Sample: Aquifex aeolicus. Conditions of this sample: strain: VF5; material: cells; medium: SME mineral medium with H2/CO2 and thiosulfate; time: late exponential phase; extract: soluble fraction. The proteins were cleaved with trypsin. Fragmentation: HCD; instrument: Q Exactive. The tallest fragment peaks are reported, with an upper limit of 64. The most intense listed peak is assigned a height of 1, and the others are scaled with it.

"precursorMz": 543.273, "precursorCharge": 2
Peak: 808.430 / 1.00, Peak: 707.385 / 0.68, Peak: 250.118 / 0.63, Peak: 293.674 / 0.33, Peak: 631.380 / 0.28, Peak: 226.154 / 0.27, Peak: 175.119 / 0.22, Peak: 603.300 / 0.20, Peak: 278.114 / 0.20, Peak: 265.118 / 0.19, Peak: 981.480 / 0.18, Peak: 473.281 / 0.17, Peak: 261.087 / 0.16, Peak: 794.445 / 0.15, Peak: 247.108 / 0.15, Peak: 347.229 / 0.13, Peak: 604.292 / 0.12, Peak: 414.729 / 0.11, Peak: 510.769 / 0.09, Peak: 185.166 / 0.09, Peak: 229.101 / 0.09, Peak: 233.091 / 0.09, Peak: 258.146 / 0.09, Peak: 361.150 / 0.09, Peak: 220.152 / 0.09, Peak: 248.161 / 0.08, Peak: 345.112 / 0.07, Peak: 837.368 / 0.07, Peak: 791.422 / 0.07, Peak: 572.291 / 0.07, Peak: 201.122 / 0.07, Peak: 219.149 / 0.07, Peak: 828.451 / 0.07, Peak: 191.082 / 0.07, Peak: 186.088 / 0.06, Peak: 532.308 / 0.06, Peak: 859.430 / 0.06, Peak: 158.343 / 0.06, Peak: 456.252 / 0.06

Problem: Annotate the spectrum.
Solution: y1 (175.12); y4 (473.28); y6 (707.39); y7 (808.43); b2 (278.11); y4-NH3 (456.25); b2-NH3 (261.09); b3-H2O (361.15); a2 (250.12); int AN (186.09); int YT-H2O (247.11); int YT (265.12)

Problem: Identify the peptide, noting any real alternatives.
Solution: NYTYANLAR
Match confidence: almost certain, 98%
Other possibilities: nothing close

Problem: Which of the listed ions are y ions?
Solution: y1, y4, y6 and y7.

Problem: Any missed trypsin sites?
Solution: No, none.

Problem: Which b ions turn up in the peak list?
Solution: b2.